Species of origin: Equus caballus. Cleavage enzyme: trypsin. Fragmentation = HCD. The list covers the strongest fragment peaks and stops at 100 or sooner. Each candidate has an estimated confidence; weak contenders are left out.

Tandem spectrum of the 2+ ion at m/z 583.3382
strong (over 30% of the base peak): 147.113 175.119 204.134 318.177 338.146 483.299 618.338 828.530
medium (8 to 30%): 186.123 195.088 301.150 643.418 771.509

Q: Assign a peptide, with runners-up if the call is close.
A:
- AEHGKLVINGK (0.99)

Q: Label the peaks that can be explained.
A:
147.113 → y1
186.123 → y2-H2O
195.088 → HG internal
204.134 → y2
301.150 → y3-NH3
318.177 → y3
338.146 → b3
483.299 → y9^2+
618.338 → b6-H2O
643.418 → y6
771.509 → y7
828.530 → y8